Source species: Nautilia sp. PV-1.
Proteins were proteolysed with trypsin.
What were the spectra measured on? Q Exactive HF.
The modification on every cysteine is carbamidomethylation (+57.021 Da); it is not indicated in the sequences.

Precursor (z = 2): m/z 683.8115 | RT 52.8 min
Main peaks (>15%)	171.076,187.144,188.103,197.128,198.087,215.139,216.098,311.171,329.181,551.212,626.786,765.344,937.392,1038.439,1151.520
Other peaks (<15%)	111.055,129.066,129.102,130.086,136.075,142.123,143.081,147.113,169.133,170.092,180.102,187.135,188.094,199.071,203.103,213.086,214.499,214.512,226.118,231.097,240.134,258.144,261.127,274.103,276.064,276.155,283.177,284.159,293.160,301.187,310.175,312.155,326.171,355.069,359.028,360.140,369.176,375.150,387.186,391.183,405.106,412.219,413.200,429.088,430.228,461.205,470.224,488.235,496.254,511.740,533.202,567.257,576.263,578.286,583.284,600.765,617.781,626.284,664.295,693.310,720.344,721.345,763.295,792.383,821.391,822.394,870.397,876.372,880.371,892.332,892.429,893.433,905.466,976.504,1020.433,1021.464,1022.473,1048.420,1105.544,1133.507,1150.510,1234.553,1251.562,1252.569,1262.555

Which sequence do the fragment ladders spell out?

In neutral form, the 2+ precursor at m/z 683.8115 has a mass of 1365.608 Da.

Beginning at water plus a proton (19.018), read the y ions from the C-terminus:
y1 147.113: +128.095 = K
y2 276.155: +129.042 = E
y3 391.183: +115.028 = D
y4 551.212: +160.029 = C(+57.02)
y5 664.295: +113.083 = L/I
y6 765.344: +101.049 = T
y7 880.371: +115.027 = D
y8 937.392: +57.021 = G
y9 1038.439: +101.047 = T
y10 1151.520: +113.081 = L/I
y11 1252.569: +101.049 = T
Remainder from the last y ion to MH+: 114.05 = N

b series, reading in from the N-terminus, initial value a proton (1.007):
b2 216.098: +215.091 = a gap that fits N + T, or Q + S (order open)
b3 329.181: +113.083 = L/I
b4 430.228: +101.047 = T

Match = NTLTGDTLCDEK, mass (calc.) = 1365.608 Da. The mass differences alone cannot distinguish L from I.

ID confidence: 99%
Assigned peaks: 1038.439: y9, 937.392: y8, 1151.520: y10, 216.098: b2, 188.103: a2, 551.212: y4, 765.344: y6, 198.087: b2-H2O, 311.171: b3-H2O, 626.786: y11^2, 329.181: b3, 147.113: y1, 664.295: y5, 276.155: y2, 1252.569: y11, 567.257: y10-H2O^2, 880.371: y7, 391.183: y3, 1020.433: y9-H2O, 258.144: y2-H2O, 129.102: y1-H2O, 1133.507: y10-H2O, 576.263: y10^2, 430.228: b4, 130.086: y1-NH3, 617.781: y11-H2O^2, 274.103: internal TGD, 312.155: b3-NH3, 199.071: b2-NH3, 470.224: b5-NH3, 387.186: internal LTGD, 412.219: b4-H2O, 405.106: internal CDE, 375.150: internal TGDT, 276.064: internal CD, 533.202: y4-H2O, 1234.553: y11-H2O, 413.200: b4-NH3, 301.187: a3
Another precursor seems to contribute: ITEEATHSWYK, 2+, precursor 682.83. Ions: 215.139: b2, 310.175: y2, 496.254: y3, 583.284: y4, 720.344: y5, 821.391: y6, 892.429: y7, 1150.510: y9, 1251.562: y10